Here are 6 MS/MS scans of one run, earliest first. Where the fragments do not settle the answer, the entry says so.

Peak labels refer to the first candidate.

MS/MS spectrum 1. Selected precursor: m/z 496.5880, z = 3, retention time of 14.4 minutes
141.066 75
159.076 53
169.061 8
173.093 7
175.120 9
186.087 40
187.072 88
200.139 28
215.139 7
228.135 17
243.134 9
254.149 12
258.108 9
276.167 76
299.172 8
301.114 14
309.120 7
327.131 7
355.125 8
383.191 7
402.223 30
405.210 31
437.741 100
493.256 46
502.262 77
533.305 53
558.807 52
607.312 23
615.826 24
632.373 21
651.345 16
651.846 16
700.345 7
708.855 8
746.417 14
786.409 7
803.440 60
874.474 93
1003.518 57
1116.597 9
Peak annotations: 175.120 (y1), 276.167 (y2), 405.210 (y3), 533.305 (y4), 632.373 (y5), 746.417 (y6), 803.440 (y7), 402.223 (y7++), 874.474 (y8), 437.741 (y8++), 1003.518 (y9), 502.262 (y9++), 1116.597 (y10), 558.807 (y10++), 615.826 (y11++), 651.345 (y12++), 708.855 (y13++), 187.072 (b2), 258.108 (b3), 786.409 (y7-NH3), 493.256 (y9-H2O++), 607.312 (y11-NH3++), 700.345 (y13-NH3++), 169.061 (b2-H2O), 355.125 (b4-NH3), 159.076 (a2), 186.087 (internal AN), 200.139 (internal NL-CO), 215.139 (internal LE-CO), 228.135 (internal NL), 243.134 (internal LE), 299.172 (internal ANL), 301.114 (internal DAN), 651.846 (y12++ iso1)
Shortlist:
1. ADANLEAGNVKETR | high, 99%
PTMs: none
Theoretical neutral mass: 1486.7376 Da
Bond coverage: 13 of 13

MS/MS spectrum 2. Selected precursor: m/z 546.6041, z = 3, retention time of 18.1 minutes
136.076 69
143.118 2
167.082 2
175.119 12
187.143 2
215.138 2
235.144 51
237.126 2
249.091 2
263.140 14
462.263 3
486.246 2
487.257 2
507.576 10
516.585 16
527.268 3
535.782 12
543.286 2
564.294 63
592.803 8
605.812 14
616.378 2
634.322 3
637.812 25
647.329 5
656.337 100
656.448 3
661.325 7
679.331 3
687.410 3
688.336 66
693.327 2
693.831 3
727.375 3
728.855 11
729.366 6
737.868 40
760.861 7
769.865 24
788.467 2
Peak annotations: none made
Shortlist: none found

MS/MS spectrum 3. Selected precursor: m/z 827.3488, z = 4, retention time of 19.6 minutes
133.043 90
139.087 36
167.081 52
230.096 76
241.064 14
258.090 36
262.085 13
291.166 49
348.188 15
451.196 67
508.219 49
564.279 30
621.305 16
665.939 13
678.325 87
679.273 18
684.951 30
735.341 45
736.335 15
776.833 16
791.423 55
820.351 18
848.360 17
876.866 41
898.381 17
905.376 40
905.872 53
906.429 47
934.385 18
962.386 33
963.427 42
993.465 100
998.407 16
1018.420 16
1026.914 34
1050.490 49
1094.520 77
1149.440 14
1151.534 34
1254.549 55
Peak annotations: 291.166 (y3), 451.196 (y4), 564.279 (y5), 678.325 (y6), 791.423 (y7), 906.429 (y8), 993.465 (y9), 1094.520 (y10), 1254.549 (y11), 258.090 (b2), 848.360 (b14++), 905.376 (b15++), 962.386 (b16++), 1026.914 (b17++), 684.951 (b17+++), 1018.420 (b17-NH3++), 133.043 (a1), 230.096 (a2), 262.085 (internal C[Carbamidomethyl]T), 905.872 (b15++ iso1)
Shortlist:
1. C[Carbamidomethyl]PPGFTQH[Carbamidomethyl]HTSC[Carbamidomethyl]IDNNEC[Carbamidomethyl]TSDINLC[Carbamidomethyl]GSK | very low, 15%
2. C[Carbamidomethyl]PPGFTQHH[Carbamidomethyl]TSC[Carbamidomethyl]IDNNEC[Carbamidomethyl]TSDINLC[Carbamidomethyl]GSK | very low, 15%
3. anything else | medium, 70%
Localization is not certain.

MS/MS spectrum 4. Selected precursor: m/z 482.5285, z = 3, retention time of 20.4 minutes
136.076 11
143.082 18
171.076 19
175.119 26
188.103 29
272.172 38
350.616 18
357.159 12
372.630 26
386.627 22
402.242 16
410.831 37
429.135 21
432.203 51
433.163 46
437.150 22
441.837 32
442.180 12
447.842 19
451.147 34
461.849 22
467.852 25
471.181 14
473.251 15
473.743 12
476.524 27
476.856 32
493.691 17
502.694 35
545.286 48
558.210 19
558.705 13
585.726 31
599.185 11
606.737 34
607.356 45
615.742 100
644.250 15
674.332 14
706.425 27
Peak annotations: 175.119 (y1), 272.172 (y2), 432.203 (y3), 545.286 (y4), 674.332 (y5), 615.742 (y9++), 410.831 (y9+++), 558.210 (y8-H2O++), 558.705 (y8-NH3++), 606.737 (y9-H2O++), 188.103 (a2), 476.524 (p-H2O+++), 476.856 (p-NH3+++), 136.076 (imm Y)
Shortlist:
1. NTPEYEELC[Carbamidomethyl]PR plus a calcium ion in place of two protons (+37.947 Da), site not determined | fairly high, 90%

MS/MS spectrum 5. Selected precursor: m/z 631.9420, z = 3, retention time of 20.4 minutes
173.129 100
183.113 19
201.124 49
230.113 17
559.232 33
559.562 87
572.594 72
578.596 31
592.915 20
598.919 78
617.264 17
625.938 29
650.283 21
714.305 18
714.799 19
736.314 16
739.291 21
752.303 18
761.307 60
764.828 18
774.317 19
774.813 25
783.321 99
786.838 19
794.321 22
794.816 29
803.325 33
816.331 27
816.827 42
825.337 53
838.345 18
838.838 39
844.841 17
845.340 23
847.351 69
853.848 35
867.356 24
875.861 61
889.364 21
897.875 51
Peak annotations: none made
Shortlist: unidentified

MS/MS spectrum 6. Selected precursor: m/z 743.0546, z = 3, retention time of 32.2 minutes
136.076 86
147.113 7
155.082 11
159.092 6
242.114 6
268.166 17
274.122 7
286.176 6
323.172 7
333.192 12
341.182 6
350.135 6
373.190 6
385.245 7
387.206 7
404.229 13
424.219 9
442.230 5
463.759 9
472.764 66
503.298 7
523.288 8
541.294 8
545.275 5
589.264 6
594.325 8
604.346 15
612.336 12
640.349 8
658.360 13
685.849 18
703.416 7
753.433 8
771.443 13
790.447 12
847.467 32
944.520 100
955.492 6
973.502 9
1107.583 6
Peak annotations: none made
Shortlist: not identified

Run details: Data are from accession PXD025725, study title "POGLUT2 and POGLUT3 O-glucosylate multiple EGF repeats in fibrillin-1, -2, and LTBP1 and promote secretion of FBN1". The material is from Homo sapiens. Experimental condition: strain: primary dermal fibroblasts; material: FBN1 immunoprecipitated from conditioned medium; protein: endogenous full-length FBN1. Digestion of the proteins employed trypsin. The instrument in this experiment was Q Exactive; ions were fragmented by HCD.